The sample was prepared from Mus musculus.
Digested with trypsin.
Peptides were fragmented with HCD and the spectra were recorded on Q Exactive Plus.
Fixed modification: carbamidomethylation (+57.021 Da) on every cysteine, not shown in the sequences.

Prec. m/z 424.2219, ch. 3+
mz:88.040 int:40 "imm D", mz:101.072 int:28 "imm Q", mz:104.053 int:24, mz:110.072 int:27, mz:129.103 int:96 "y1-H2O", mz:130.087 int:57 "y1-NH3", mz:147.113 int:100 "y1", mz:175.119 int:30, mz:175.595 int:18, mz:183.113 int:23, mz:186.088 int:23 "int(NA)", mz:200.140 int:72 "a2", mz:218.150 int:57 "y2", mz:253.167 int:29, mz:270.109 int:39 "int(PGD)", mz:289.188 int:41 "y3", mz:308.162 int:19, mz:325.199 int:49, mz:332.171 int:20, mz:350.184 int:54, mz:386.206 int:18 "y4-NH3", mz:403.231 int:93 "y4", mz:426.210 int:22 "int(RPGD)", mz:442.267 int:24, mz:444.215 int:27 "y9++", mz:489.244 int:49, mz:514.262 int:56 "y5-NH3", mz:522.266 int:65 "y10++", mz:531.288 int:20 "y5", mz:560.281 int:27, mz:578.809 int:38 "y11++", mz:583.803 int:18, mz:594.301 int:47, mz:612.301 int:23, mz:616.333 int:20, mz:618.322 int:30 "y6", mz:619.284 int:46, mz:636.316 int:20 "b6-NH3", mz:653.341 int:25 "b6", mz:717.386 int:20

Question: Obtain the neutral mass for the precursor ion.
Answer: Taking the proton mass 1.00728 off the m/z and then multiplying by 3 gives 1269.644 Da.

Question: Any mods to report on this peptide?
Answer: Nope.

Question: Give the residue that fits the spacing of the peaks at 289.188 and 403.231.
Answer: Delta = 114.043; match: asparagine (N) (residue mass 114.043).

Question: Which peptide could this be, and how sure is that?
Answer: NLRPGDSQNAAK (99%)

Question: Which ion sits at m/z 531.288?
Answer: Peak m/z 531.288 -> y5: the last 5 residues (QNAAK), charge 1+.

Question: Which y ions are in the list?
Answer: y1, y2, y3, y4, y5, y6, y9, y10 and y11.